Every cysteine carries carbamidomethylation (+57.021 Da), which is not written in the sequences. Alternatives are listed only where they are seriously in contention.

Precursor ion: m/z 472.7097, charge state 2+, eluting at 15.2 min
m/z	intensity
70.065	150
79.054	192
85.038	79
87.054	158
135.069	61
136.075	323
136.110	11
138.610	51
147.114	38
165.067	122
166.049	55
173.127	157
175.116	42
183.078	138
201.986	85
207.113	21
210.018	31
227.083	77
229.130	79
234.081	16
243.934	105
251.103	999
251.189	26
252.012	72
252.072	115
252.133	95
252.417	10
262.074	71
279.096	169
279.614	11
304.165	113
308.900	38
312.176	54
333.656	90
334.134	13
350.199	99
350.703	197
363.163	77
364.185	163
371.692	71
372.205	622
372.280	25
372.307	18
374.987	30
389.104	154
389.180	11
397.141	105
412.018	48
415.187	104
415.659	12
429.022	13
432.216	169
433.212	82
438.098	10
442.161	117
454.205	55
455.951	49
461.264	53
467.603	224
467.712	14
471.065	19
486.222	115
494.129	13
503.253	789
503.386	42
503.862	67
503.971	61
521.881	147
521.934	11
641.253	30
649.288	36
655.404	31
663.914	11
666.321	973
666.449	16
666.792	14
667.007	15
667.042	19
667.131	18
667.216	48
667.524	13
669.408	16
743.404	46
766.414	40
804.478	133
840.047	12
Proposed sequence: DYYAQER (confidence 0.98)
Mods: none
Chemical formula: C41H57N11O15
Mass error: +1.4 ppm
Share of listed intensity explained: 46%
Bond coverage: 5 of 6
Order taken from the database: D1-Y2
Peak assignments:
mz,ion
136.075,Y immonium
175.116,y1
251.103,a2
252.133,y4^2
279.096,b2
304.165,y2
333.656,y5^2
363.163,int(YAQ)
415.187,y3-NH3
432.216,y3
442.161,b3
486.222,y4-NH3
503.253,y4
641.253,b5
649.288,y5-NH3
666.321,y5

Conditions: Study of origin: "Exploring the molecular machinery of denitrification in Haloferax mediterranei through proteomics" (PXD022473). Sample organism: Haloferax mediterranei ATCC 33500. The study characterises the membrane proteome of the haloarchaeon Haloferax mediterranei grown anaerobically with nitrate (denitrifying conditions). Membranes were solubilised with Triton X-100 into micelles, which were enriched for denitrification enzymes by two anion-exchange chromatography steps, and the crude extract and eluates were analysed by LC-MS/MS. Recorded for this sample: strain: R-4 (ATCC 33500); material: membrane fraction (detergent micelles); genotype: wild type; treatment: anaerobic with 50 mM nitrate (denitrifying); time: 6 days anaerobic incubation; medium: 20% salt water with 0.5% yeast extract; extract: Triton X-100 solubilised membrane proteins; method: reversed-phase peptide LC, positive ESI QTOF, Auto MS/MS. The enzyme used for digestion was trypsin. Fragmentation used: CID.